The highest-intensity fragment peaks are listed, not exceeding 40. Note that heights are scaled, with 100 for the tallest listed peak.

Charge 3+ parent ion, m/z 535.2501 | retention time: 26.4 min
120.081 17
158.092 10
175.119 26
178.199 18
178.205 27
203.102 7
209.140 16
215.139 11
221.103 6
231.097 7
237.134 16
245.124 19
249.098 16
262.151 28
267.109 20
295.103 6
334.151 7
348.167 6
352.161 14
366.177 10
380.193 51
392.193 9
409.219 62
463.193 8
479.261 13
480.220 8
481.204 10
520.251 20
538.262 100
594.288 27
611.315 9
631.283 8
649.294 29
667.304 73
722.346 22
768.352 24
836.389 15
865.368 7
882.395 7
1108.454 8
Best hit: IEHVDQNTEEFSR
P(correct): 0.99
Lower-ranked matches: none
Calculated mass: 1602.7274 Da
Share of listed intensity explained: 89%
Bonds covered: 10 of 12
Source protein: Protein mono-ADP-ribosyltransferase PARP4 (Parp4, E9PYK3)
Position in protein: 375-387
Protein's organism: Mus musculus
Annotation: F immonium = 120.08, y1-NH3 = 158.09, y1 = 175.12, internal-TE-CO = 203.10, internal-HV-CO = 209.14, a2 = 215.14, internal-TE = 231.10, internal-HV = 237.13, y2-NH3 = 245.12, internal-EH-H2O = 249.10, y2 = 262.15, internal-EH = 267.11, internal-EHV-H2O = 348.17, internal-HVD = 352.16, internal-EHV = 366.18, b3 = 380.19, y3-NH3 = 392.19, y3 = 409.22, b4 = 479.26, internal-HVDQ = 480.22, internal-EHVD = 481.20, y4-H2O = 520.25, y4 = 538.26, b5 = 594.29, y5-H2O = 649.29, y5 = 667.30, b6 = 722.35, y6 = 768.35, b7 = 836.39, y7-NH3 = 865.37, y7 = 882.40, y9-NH3 = 1108.45

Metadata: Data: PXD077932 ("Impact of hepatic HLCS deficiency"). The analysed material came from Mus musculus. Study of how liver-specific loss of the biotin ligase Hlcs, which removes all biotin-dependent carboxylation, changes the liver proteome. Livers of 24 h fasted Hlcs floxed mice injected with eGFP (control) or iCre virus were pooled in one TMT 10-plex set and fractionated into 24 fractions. Recorded for this sample: run type: fraction series; material: liver; genotype: Hlcs floxed; time: 24 h fasted; tmt mix: eGFP-injected control and iCre-injected Hlcs liver knockout; fraction: 7. Peptides were produced with trypsin as the protease. Spectra were acquired by HCD fragmentation; the instrument was Orbitrap Fusion Lumos.